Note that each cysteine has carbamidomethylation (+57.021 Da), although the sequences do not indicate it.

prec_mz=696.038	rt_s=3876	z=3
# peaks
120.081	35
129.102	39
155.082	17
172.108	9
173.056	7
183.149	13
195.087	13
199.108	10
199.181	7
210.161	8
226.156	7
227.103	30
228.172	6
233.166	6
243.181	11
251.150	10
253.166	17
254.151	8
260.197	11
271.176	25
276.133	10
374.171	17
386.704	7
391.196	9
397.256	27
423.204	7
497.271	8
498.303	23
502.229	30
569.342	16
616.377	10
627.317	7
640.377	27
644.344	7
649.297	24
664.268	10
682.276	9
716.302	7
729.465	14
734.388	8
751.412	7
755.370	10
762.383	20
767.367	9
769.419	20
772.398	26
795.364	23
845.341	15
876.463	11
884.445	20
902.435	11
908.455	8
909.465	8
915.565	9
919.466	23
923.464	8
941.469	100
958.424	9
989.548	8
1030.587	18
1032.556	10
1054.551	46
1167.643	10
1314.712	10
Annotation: 260.20 y2, 397.26 y3, 498.30 y4, 569.34 y5, 640.38 y6, 769.42 y7, 884.45 y8, 941.47 y9, 1054.55 y10, 1167.64 y11, 1314.71 y12, 172.11 b1, 271.18 b2, 497.27 b4, 644.34 b5, 772.40 b6, 386.70 b6²⁺, 919.47 b7, 1032.56 b8, 129.10 y1-H2O, 751.41 y7-H2O, 923.46 y9-H2O, 253.17 b2-H2O, 254.15 b2-NH3, 627.32 b5-NH3, 755.37 b6-NH3, 902.44 b7-NH3, 243.18 a2, 173.06 internal GD, 199.11 internal PE-CO, 227.10 internal PE, 251.15 internal HL, 276.13 internal FQ, 374.17 internal PEF, 423.20 internal FQF, 502.23 internal PEFQ, 649.30 internal PEFQF, 762.38 internal PEFQFL, 120.08 immonium F
Proposed sequence: (+43.01)-KVPEFQFLIGDEAATHLK, confident
Explained intensity: 74%
Bond coverage: 15 of 17
Neutral mass: 2085.092 Da
Residues the ladder does not order: P3-E4, L17-K18

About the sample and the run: The sample was obtained from Homo sapiens. Conditions of this sample: clinical group: histologically normal; time: adult; material: CD4+ T cells; extract: basic reversed-phase peptide fractionation; method: basic reversed-phase fractionation, LTQ Orbitrap Elite; fraction: 18. The protease used was trypsin. The experiment used HCD for fragmentation.